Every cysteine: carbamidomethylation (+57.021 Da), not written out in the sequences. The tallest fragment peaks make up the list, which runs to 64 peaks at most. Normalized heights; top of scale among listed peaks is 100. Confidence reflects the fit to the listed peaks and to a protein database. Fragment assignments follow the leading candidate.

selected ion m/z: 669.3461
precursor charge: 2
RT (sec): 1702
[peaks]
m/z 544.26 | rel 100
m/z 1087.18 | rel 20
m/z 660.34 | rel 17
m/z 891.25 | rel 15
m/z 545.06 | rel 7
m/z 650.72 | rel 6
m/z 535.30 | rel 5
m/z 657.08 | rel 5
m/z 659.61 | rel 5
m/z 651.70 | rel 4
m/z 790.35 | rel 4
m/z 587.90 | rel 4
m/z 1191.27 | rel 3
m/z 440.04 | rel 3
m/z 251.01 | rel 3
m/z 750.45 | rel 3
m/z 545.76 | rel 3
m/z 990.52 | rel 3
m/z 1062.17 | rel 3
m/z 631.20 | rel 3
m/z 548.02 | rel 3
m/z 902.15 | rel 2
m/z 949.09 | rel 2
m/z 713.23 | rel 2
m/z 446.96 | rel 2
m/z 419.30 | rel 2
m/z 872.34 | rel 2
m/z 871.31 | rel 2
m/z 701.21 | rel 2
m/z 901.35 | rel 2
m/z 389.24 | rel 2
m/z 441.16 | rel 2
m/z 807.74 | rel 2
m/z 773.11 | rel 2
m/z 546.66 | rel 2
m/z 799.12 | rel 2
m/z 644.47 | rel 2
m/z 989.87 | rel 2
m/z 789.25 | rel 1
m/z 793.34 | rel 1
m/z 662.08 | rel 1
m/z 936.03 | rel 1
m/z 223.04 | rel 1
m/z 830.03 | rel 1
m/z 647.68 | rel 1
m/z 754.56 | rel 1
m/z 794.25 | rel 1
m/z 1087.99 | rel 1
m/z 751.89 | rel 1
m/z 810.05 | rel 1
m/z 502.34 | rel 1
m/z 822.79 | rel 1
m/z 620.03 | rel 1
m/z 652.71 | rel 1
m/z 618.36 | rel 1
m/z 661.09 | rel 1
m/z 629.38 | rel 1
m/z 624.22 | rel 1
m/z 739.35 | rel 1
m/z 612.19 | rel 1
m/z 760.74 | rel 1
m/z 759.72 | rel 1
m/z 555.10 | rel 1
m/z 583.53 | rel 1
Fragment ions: y6+ at 790.35, y7+ at 891.25, y9+ at 1087.18, y9++ at 544.26, b2+ at 251.01, b4+ at 446.96, b5+ at 548.02, b8+ at 949.09, b9+ at 1062.17, b10+ at 1191.27, parent-H2O++ at 660.34, y9+ 13C at 1087.99
First choice: YSPVTQCLLEK
P(correct): 0.99
Not ruled out: none close
Modifications: only the fixed ones
Formula: C59H96N14O19S
Calculated mass: 1336.6697 Da
Share of listed intensity explained: 61%
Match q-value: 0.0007

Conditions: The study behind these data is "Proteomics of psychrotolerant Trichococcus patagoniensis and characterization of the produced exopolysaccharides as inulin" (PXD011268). The biological source of the sample is Trichococcus patagoniensis. The sample: strain: DSM 18806T; material: cells; treatment: growth at 0 °C; extract: French press lysate, in-gel tryptic digest; fraction: gel slice b. The proteins were cleaved with trypsin. Instrument: LTQ Orbitrap (fragmentation by CID). Fragments were measured at unit resolution, so match them within 0.5 m/z.